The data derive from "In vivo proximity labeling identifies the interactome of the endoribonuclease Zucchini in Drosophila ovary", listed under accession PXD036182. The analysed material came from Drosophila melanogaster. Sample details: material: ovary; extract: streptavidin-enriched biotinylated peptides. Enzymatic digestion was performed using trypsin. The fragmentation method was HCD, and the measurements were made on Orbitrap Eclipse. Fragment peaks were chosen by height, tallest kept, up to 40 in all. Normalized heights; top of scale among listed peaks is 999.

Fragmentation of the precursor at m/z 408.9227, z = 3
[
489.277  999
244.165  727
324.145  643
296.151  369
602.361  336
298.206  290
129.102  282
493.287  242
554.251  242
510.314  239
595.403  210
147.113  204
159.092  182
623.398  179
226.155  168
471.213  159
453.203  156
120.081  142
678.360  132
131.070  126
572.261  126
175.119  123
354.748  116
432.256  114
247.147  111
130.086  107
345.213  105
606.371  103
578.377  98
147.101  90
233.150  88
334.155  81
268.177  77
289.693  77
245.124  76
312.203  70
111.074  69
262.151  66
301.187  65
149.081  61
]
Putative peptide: KRPQILGGLSR (confidence 99%)
Modified residues: none
Chemical formula: C53H97N19O14
Theoretical neutral mass: 1223.7462 Da
Intensity explained: 38%
Bond coverage: 6 of 10
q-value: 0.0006
Order taken from the database: K1-Q4, G8-L9
Annotation: y_1 175.119, y_2-NH3 245.124, b_4-NH3(2+) 247.147, y_2 262.151, b_2-NH3 268.177, b_5(2+) 312.203, y_4 432.256, y_5 489.277, b_4-NH3 493.287, b_4 510.314, a_5 595.403, y_6 602.361, b_5-NH3 606.371, b_5 623.398